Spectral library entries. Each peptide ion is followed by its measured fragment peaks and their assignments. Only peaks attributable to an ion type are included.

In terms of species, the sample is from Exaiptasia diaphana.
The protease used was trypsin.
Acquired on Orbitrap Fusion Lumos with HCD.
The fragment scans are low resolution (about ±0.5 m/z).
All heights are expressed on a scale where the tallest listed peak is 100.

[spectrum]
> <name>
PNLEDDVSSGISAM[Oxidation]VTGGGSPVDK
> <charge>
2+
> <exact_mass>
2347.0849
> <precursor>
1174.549
#m/z (Th) | Rel. Int. | ion
129.11 | 19 | y1-H2O
212.13 | 86 | b2
262.15 | 33 | y2
325.25 | 67 | b3
437.34 | 19 | b4-NH3
454.32 | 38 | b4
458.37 | 100 | y4
459.33 | 25 | y4 13C
545.41 | 26 | y5
569.32 | 55 | b5
570.25 | 21 | b5 13C
602.39 | 20 | y6
659.38 | 44 | y7
666.37 | 37 | b6-H2O
684.34 | 78 | b6
716.41 | 64 | y8
717.41 | 29 | y8 13C
755.42 | 22 | a7
765.37 | 19 | b7-H2O
783.46 | 27 | b7
817.45 | 95 | y9
818.44 | 23 | y9 13C
852.45 | 17 | b8-H2O
870.42 | 24 | b8
916.56 | 40 | y10
1014.47 | 22 | b10
1063.54 | 22 | y11
1127.58 | 17 | b11
1134.66 | 26 | y12
1165.93 | 19 | prec-H2O^2+
1221.70 | 52 | y13
1222.58 | 20 | y13 13C
1478.74 | 17 | y16
Match confidence: 99%

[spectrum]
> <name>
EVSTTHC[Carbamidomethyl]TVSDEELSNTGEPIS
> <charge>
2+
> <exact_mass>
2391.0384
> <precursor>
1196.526
#m/z (Th) | Rel. Int. | ion
201.20 | 9 | a2 or y2-H2O
211.24 | 75 | b2-H2O
219.19 | 13 | y2
288.22 | 6 | a3
298.26 | 12 | b3-H2O or y3-H2O
316.28 | 100 | y3
585.31 | 6 | y6-H2O
609.36 | 6 | b11^2+
627.44 | 6 | a6
637.40 | 8 | b6-H2O
655.39 | 13 | b6
700.36 | 7 | y7-NH3
738.49 | 7 | b13^2+
787.46 | 10 | a7 or y8-NH3
797.44 | 8 | b7-H2O
815.41 | 17 | b7
898.45 | 14 | b8-H2O
916.46 | 19 | b8
979.47 | 7 | y18-H2O^2+
987.55 | 7 | a9
997.51 | 27 | b9-H2O
998.52 | 9 | b9-H2O 13C
1015.53 | 34 | b9
1016.54 | 11 | b9 13C
1084.55 | 11 | b10-H2O
1102.60 | 10 | b10
1199.56 | 13 | b11-H2O
1217.60 | 24 | b11
1218.60 | 9 | b11 13C
1328.67 | 6 | b12-H2O
1346.63 | 14 | b12
1457.66 | 9 | b13-H2O
1475.68 | 20 | b13
1588.76 | 9 | b14
Match confidence: 99%